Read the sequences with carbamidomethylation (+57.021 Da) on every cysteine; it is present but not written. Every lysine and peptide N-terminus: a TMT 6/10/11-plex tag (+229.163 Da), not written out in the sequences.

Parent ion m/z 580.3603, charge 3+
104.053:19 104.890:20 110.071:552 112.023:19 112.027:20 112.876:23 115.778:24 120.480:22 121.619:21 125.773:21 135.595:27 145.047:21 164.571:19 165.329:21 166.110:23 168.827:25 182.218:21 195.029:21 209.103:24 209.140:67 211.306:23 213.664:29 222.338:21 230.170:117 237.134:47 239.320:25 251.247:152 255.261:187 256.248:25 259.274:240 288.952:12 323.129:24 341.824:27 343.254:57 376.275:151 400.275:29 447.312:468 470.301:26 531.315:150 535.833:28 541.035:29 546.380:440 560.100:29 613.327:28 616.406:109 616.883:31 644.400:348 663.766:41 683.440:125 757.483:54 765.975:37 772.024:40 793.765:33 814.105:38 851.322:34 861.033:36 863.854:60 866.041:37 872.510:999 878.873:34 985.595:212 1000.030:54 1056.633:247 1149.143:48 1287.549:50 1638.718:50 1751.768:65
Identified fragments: y1 +K (376.275), y2 +A (447.312), y3 +V (546.380), y4 +H (683.440), b1 +L (343.254), b2 +G (400.275), b3 +M (531.315), b4 +I (644.400), b5 +I (757.483), b6 +D (872.510), b7 +L (985.595), b8 +A (1056.633), a4 (616.406), internal AH (209.103), internal HV-CO (209.140), internal HV (237.134), M immonium (104.053), H immonium (110.071), whole tag (230.170)
Peptide: LGMIIDLAHVAK
ID confidence: 0.99
Could also be: none
Calculated monoisotopic mass: 1738.0581 Da; Precursor mass error: +0.6 ppm; Cleavages seen: 11 of 11; Protein match: Dipeptidase (MGAL_10B022806, A0A8B6DQE9); Protein positions: 267-278; Organism: Mytilus galloprovincialis; Measured neutral mass: 1738.059 Da

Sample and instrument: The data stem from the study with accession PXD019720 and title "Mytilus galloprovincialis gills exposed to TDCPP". Species: Mytilus galloprovincialis. Experimental condition: run type: fraction series; material: gills; mixed conditions: control, solvent control (acetone) and TDCPP 10 µg/L at 7 and 28 days; extract: high pH reversed-phase peptide fraction; fraction: fraction 8. Digestion was done with trypsin. The measurements were made on LTQ Orbitrap Elite.